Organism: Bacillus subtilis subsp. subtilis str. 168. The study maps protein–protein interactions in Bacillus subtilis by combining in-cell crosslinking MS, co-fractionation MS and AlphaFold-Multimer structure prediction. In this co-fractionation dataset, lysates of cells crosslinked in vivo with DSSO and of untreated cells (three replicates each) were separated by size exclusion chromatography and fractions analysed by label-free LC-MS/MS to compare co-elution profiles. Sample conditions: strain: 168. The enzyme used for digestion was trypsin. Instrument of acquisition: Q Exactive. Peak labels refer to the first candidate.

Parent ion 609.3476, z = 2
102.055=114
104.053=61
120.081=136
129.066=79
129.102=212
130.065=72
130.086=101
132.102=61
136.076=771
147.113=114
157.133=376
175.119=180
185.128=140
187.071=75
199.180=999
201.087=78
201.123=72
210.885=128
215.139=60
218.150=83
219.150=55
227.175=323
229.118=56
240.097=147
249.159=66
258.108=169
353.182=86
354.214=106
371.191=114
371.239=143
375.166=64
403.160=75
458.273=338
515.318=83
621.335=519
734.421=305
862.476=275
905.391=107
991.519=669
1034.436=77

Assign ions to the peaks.
mz,ion
175.119,y1 +R
371.239,y3 +PV
458.273,y4 +S
621.335,y5 +Y
734.421,y6 +L
862.476,y7 +Q
991.519,y8 +E
227.175,b2 +LI
354.214,y3-NH3
199.180,a2
240.097,EQ-H2O internal
258.108,EQ internal
353.182,IEQ-H2O internal
371.191,IEQ internal
102.055,immonium E
136.076,immonium Y

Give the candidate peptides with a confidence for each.
LIEQLYSPVR
Confidence: 0.99
Close rivals: nothing close